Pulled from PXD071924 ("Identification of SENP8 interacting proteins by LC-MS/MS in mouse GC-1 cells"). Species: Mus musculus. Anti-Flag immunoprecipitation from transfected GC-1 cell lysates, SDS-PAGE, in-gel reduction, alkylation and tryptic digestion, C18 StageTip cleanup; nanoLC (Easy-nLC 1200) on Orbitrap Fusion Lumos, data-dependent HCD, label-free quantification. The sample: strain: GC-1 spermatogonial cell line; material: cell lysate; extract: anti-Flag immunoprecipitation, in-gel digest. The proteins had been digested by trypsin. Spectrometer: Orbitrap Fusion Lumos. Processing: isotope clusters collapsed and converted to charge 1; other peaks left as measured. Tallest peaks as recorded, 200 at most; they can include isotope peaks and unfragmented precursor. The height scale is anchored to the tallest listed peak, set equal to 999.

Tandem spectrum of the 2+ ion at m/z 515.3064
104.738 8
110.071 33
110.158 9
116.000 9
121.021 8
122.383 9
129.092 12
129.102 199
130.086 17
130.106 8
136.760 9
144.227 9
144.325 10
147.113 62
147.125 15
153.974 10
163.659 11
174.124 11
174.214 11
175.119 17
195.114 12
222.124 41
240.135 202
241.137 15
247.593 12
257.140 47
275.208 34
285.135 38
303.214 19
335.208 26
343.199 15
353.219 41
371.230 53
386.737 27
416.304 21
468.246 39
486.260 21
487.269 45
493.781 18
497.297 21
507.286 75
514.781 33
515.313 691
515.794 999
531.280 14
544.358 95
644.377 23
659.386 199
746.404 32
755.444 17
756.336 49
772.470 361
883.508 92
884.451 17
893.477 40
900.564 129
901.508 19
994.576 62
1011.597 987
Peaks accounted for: 129.10 (y1-H2O), 130.09 (y1-NH3), 130.11 (y1-H2O M+1), 147.11 (y1), 240.14 (b2-H2O), 241.14 (b2-H2O M+1), 303.21 (y2), 353.22 (b3-H2O), 371.23 (b3), 386.74 (y6++), 416.30 (y3), 468.25 (b4-H2O), 486.26 (b4), 544.36 (y4), 659.39 (y5), 755.44 (y6-NH3), 772.47 (y6), 883.51 (b7), 900.56 (y7)
Sequence: EKLDQLRK (confidence 99%)
Modified residues: none; Calculated monoisotopic mass: 1028.5978 Da; Share of listed intensity explained: 31%; Cleavages seen: 7 of 7; From protein: Putative RNA-binding protein Luc7-like 1 (Luc7l, Q9CYI4); Neutral mass: 1028.598 Da; Order not fixed by the main ion series: none